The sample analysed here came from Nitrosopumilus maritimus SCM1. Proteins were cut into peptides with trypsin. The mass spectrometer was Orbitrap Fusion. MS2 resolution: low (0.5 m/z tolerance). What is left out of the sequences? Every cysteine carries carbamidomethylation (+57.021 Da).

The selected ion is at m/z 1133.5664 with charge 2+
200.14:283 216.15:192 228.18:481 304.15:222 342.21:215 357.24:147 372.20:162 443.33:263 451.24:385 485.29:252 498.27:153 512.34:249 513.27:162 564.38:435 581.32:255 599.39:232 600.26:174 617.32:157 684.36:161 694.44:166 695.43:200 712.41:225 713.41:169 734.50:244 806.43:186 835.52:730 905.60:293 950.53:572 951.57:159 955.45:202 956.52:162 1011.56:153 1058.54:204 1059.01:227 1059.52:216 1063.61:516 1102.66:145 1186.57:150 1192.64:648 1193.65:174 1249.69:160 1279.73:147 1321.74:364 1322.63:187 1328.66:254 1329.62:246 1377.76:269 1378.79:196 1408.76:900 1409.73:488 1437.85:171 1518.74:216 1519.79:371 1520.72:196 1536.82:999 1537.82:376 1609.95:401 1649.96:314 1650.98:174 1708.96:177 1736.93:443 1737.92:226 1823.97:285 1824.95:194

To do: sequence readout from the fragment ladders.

With m/z 1133.5664 and charge 2+, the precursor has a neutral mass of 2265.118 Da.

The y-ion series, read from the C-terminus, with a start of 19.018 (water plus a proton):
y2 304.15: +285.13 = a gap that could be E + R, or V + W
y3 451.24: +147.09 = F
y4 564.38: +113.14 = L/I
y6 734.50: +170.12 = a gap that could be A + V, or G + L/I
y7 835.52: +101.02 = T
y8 950.53: +115.01 = D
y9 1063.61: +113.08 = L/I
y10 1192.64: +129.03 = E
y11 1321.74: +129.10 = E
y12 1408.76: +87.02 = S
y13 1536.82: +128.06 = K/Q
y14 1649.96: +113.14 = L/I
y15 1736.93: +86.97 = S
y16 1823.97: +87.04 = S
How far from the last y ion to MH+? 442.16 = a stretch that the mass alone does not identify

b ions: N-terminus first, starting mass one proton (1.007):
b2 228.18: +227.17 = a gap that could be A + R, or K/Q + V, or L/I + N
b3 342.21: +114.03 = N
b4 443.33: +101.12 = T
b6 617.32: +173.99 = a gap consistent with S + S

These singly charged ions give only part of the sequence: <gap 227.17>NTSSL(K/Q)SEELDT<gap 170.12>LF<gap 285.13>. Read L as L or I.

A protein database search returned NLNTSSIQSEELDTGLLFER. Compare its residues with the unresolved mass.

227.17: NL, 227.127 by calculation
170.12: GL, 170.106 by calculation
285.13: ER, 285.144 by calculation
Whole peptide: calculated 2265.112 Da, measured 2265.118.

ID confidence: 99%
Peak labels:
- 200.14: a2
- 228.18: b2
- 304.15: y2
- 342.21: b3
- 443.33: b4
- 451.24: y3
- 512.34: b5-H2O
- 564.38: y4
- 599.39: b6-H2O
- 617.32: b6
- 712.41: b7-H2O
- 734.50: y6
- 835.52: y7
- 950.53: y8
- 951.57: y8 13C
- 1063.61: y9
- 1186.57: b11-NH3
- 1192.64: y10
- 1193.65: y10 13C
- 1321.74: y11
- 1322.63: y11 13C
- 1408.76: y12
- 1409.73: y12 13C
- 1518.74: y13-H2O
- 1519.79: y13-NH3
- 1520.72: y13-NH3 13C
- 1536.82: y13
- 1537.82: y13 13C
- 1649.96: y14
- 1650.98: y14 13C
- 1736.93: y15
- 1737.92: y15 13C
- 1823.97: y16
- 1824.95: y16 13C